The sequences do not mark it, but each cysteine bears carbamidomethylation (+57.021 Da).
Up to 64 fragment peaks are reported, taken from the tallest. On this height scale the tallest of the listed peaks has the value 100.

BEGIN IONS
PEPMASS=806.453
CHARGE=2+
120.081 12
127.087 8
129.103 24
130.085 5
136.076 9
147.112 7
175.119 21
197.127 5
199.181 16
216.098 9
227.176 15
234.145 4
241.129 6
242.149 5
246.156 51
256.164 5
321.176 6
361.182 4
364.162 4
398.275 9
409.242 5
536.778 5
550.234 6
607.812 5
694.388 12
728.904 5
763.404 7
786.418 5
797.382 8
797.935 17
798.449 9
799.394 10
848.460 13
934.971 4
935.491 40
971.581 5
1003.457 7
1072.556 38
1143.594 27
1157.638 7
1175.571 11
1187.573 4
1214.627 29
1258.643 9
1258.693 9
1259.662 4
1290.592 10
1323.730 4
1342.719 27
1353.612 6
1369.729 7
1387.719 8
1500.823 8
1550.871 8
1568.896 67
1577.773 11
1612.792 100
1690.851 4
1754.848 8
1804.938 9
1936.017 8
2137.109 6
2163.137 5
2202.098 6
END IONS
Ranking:
1. ILK[Carbamyl]AAHSFNLLDAR (confidence 0.80)
2. [Carbamyl]-ILKAAHSFNLLDAR (confidence 0.05)
These differ only in where the modification sits.
Source protein: Glycine--tRNA ligase alpha subunit (glyQ, A0A144S3Z5)
Position in protein: 248-261
Protein's organism: Enterobacter cloacae
Neutral mass: 1610.891 Da
Fragment annotation, taking the likeliest candidate: 246.156 = y2; 935.491 = y8; 1072.556 = y9; 1214.627 = y11; 1143.594 = y10; 175.119 = y1; 797.935 = prec-NH3 2+; 199.181 = a2; 227.176 = b2; 848.460 = y7; 120.081 = imm(F); 398.275 = b3; 607.812 = y11 2+; 536.778 = y9 2+; 361.182 = y3

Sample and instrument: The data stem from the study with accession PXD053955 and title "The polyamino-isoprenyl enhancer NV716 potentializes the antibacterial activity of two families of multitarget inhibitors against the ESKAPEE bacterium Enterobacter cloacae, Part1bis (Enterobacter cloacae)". The sample originates from Enterobacter cloacae. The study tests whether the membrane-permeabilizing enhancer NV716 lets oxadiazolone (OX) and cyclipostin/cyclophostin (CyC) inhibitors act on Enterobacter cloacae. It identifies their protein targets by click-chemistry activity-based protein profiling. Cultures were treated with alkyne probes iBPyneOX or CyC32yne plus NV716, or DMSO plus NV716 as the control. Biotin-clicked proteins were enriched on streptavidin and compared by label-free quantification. The sample: strain: ATCC 23355; material: cell lysate; extract: streptavidin enrichment of click-labelled proteins. Enzymatic digestion was performed using trypsin. Spectrometer: Q Exactive Plus. Processing: isotope clusters collapsed and converted to charge 1; other peaks left as measured.